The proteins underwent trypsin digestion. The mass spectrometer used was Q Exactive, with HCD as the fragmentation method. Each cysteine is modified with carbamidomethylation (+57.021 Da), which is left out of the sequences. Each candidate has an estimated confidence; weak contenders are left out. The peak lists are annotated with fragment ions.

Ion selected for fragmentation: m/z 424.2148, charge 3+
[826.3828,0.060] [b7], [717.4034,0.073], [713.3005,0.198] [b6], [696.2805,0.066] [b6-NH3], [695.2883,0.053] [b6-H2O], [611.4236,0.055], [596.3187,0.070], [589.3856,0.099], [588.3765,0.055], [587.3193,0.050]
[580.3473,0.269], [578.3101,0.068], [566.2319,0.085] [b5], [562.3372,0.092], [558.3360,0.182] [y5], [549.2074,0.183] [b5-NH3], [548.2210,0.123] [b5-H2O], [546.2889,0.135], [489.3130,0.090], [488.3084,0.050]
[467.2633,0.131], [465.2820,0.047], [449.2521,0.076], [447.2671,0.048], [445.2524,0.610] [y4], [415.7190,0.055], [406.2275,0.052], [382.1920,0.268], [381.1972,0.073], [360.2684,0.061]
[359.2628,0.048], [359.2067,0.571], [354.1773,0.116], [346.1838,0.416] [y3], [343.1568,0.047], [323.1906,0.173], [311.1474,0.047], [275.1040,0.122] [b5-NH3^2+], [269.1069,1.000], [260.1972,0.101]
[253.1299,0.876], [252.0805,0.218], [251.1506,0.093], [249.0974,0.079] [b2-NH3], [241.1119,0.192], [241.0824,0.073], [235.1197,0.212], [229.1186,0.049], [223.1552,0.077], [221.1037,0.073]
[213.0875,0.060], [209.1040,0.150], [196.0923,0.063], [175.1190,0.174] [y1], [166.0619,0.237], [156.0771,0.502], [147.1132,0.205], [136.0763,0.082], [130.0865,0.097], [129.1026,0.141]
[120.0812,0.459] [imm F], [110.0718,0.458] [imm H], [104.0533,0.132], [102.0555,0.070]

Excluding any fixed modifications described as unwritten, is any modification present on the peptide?
None to report.

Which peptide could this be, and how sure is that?
  QHGQDFLVGNR, high

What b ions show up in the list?
b5, b6 and b7.

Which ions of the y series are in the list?
y1, y3, y4 and y5.

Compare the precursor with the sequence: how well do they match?
By calculation the m/z is 424.2144, which means an error of +0.9 ppm.

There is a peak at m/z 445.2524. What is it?
The ion observed at m/z 445.2524 is y4. It represents the last 4 residues (VGNR), charge 1+.